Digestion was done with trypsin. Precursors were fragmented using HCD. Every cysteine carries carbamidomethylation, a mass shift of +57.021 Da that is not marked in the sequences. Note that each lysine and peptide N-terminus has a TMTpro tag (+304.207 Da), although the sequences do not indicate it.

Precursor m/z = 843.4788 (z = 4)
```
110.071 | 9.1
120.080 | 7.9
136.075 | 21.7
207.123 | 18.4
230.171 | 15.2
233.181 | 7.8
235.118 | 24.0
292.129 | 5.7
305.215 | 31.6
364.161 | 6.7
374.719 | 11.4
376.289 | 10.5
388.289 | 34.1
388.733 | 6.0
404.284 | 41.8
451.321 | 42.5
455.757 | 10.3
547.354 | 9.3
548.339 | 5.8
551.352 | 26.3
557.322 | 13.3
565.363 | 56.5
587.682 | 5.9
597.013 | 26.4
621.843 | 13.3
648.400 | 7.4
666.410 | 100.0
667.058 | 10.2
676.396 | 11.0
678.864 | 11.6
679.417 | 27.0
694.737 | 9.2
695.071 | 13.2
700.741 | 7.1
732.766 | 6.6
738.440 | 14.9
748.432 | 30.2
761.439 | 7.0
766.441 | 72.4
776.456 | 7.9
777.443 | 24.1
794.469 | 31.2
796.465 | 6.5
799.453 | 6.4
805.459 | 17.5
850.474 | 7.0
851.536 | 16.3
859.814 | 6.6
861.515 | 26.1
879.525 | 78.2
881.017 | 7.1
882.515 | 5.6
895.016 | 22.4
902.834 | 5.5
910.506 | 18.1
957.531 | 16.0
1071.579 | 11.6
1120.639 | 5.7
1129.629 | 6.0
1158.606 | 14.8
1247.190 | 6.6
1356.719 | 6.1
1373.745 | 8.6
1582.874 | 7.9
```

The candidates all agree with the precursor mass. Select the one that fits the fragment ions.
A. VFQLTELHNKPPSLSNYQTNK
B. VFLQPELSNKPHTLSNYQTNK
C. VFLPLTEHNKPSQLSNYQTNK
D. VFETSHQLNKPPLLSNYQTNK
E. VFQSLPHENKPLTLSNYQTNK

Answer: E
b and y ions matched in the spectrum: 14 for A, 15 for B, 13 for C, 13 for D and 24 for E.

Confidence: 99%
Explained peaks: 110.071 (immonium H), 120.080 (immonium F), 136.075 (immonium Y), 207.123 (int(PH-CO)), 235.118 (int(PH)), 292.129 (int(YQ)), 305.215 (cleaved tag), 364.161 (int(PHE)), 376.289 (a1), 388.733 (y4-H2O 2+), 404.284 (b1), 451.321 (y1), 547.354 (y2-H2O), 548.339 (y2-NH3), 551.352 (b2), 557.322 (b7 2+), 565.363 (y2), 597.013 (b10 3+), 621.843 (b8 2+), 648.400 (y3-H2O), 666.410 (y3), 667.058 (b12 3+), 676.396 (int(ENK)), 678.864 (b9 2+), 700.741 (b13 3+), 738.440 (b14 3+), 748.432 (b4-H2O), 766.441 (b4), 776.456 (y4-H2O), 777.443 (y4-NH3), 794.469 (y4), 805.459 (b16 3+), 851.536 (a5), 859.814 (b17 3+), 861.515 (b5-H2O), 879.525 (b5), 895.016 (b10 2+), 910.506 (int(PHENK)), 957.531 (y5), 1071.579 (y6), 1120.639 (y14-H2O 2+), 1129.629 (y14 2+), 1158.606 (y7), 1356.719 (b9), 1582.874 (y11)